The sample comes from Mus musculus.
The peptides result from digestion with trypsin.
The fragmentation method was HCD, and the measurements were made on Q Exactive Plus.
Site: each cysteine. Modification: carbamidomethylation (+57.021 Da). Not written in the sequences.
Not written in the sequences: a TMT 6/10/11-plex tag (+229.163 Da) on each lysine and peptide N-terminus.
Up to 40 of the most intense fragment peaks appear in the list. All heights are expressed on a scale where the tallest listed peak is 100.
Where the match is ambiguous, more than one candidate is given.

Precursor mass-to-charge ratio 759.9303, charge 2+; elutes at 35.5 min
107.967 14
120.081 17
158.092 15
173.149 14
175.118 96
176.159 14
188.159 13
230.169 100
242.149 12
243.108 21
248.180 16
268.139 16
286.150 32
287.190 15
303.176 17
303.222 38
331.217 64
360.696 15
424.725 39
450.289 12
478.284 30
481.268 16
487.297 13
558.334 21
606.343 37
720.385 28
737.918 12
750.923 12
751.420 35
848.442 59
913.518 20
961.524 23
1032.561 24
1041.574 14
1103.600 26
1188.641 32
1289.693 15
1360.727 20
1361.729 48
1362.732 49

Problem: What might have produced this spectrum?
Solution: TFQNQIAAIQR [0.99]

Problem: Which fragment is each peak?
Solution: whole tag = 230.169; y1 = 175.118; b1 = 331.217; b5 = 848.442; a1 = 303.222; b3 = 606.343; parent-NH3^2+ = 751.420; y2-NH3 = 286.150; y10 = 1188.641; b2 = 478.284; b4 = 720.385; b8 = 1103.600; b7 = 1032.561; b6 = 961.524; internal QN = 243.108; y5 = 558.334; y8 = 913.518; imm. F = 120.081; y2 = 303.176; y1-NH3 = 158.092; y9 = 1041.574; y4 = 487.297; a2 = 450.289; internal QI = 242.149; parent-H2O^2+ = 750.923

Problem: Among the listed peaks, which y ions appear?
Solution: y1, y2, y4, y5, y8, y9 and y10.